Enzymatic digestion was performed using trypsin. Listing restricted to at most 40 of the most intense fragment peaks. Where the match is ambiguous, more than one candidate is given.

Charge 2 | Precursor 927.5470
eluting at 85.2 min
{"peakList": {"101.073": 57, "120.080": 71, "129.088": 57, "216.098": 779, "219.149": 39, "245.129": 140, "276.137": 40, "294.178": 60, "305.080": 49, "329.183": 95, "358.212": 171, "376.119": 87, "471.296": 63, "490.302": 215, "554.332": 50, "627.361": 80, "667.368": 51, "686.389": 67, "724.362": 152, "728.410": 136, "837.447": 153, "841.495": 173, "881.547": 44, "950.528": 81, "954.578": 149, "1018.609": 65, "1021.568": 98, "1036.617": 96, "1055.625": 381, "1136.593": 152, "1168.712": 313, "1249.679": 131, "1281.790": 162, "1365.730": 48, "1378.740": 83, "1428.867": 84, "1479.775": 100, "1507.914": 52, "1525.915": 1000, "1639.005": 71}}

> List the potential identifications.
TNIPFLLTLLTHPVFK
Confidence: firm, 99%

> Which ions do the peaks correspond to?
120.08 imm F | 216.10 b2 | 245.13 internal PF | 294.18 y2 | 329.18 b3 | 358.21 internal IPF | 471.30 internal IPFL | 490.30 y4 | 627.36 y5 | 686.39 b6 | 728.41 y6 | 841.50 y7 | 954.58 y8 | 1055.63 y9 | 1168.71 y10 | 1281.79 y11 | 1428.87 y12 | 1507.91 y13-H2O | 1525.92 y13 | 1639.01 y14
Likely co-fragmented peptide: VFQTELDAILGYISER [z=2] - 724.36 y6 | 837.45 y7 | 950.53 y8 | 1021.57 y9 | 1136.59 y10 | 1249.68 y11 | 1479.78 y13